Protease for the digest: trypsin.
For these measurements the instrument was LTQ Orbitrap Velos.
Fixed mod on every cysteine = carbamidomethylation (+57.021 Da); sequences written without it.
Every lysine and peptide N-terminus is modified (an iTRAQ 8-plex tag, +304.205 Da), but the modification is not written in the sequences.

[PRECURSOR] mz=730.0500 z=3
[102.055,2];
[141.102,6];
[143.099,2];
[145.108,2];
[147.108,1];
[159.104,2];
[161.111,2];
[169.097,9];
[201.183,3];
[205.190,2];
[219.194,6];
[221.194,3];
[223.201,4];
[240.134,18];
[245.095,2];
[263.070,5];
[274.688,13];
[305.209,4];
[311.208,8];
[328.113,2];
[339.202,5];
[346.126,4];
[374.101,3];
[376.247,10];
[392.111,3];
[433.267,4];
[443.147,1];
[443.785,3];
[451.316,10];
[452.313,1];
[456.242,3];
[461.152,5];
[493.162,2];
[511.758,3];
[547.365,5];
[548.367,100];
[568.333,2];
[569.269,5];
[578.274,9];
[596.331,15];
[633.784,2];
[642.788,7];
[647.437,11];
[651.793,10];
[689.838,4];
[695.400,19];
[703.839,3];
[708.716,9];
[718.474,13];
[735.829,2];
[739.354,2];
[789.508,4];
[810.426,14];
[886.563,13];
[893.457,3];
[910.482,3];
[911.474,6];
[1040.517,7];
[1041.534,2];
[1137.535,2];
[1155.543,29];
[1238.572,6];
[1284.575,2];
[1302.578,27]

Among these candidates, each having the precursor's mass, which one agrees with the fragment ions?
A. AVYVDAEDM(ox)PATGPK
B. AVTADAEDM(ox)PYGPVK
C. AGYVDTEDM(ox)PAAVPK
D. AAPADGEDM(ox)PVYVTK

AGYVDTEDM(ox)PAAVPK, choice C. b and y ion matches: 4 for A, 3 for B, 17 for C and 2 for D.

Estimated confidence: confident
Labelled peaks:
- immonium E, 102.055
- int(PA-CO), 141.102
- int(PA), 169.097
- int(PAA), 240.134
- int(M(ox)P), 245.095
- int(DM(ox)), 263.070
- y2²⁺, 274.688
- tag ion, 305.209
- int(DTE-H2O), 328.113
- int(PAAV), 339.202
- int(DTE), 346.126
- int(EDM(ox)-H2O), 374.101
- b1, 376.247
- int(EDM(ox)), 392.111
- b2, 433.267
- y6²⁺, 443.785
- y1, 451.316
- int(DTED), 461.152
- y2, 548.367
- a3, 568.333
- b3, 596.331
- y3, 647.437
- b4, 695.400
- p-CH4SO³⁺, 708.716
- y4, 718.474
- y5, 789.508
- b5, 810.426
- y6, 886.563
- b6-H2O, 893.457
- b6, 911.474
- b7, 1040.517
- b8-H2O, 1137.535
- b8, 1155.543
- b9-CH4SO, 1238.572
- b9-H2O, 1284.575
- b9, 1302.578